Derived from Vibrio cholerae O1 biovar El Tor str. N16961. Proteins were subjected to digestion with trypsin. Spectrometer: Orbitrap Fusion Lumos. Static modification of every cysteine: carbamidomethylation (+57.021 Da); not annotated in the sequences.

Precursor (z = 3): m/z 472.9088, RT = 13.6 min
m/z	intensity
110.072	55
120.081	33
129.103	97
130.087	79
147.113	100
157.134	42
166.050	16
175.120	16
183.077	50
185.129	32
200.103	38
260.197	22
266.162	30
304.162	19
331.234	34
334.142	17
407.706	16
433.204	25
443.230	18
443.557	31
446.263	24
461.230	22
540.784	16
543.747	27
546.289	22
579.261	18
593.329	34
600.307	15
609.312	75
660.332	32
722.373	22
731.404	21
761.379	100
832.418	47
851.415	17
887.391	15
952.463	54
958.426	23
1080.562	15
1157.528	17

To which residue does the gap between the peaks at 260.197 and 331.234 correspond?
Taking the difference yields 71.037, in agreement with alanine (A), residue mass 71.037.

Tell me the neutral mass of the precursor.
1415.705 Da, the result of (m/z minus 1.00728) times 3.

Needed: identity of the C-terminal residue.
K = lysine.

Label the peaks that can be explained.
imm(H) at 110.072; imm(F) at 120.081; y1-18 at 129.103; y1-17 at 130.087; y1 at 147.113; AI-28 internal at 157.134; b2-17 at 183.077; AI internal at 185.129; b2 at 200.103; y2 at 260.197; HK internal at 266.162; y3 at 331.234; FDA internal at 334.142; y4 at 446.263; y9^2 at 540.784; b9^2 at 543.747; b10^2 at 579.261; y5 at 593.329; y10-18^2 at 600.307; y10^2 at 609.312; y6 at 722.373; y7 at 851.415; y8 at 952.463; y9 at 1080.562; b10 at 1157.528

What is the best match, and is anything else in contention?
  AQHKTEEFDAIK 99%

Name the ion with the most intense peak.
m/z 147.113: y1, the last residue (K), charge 1+.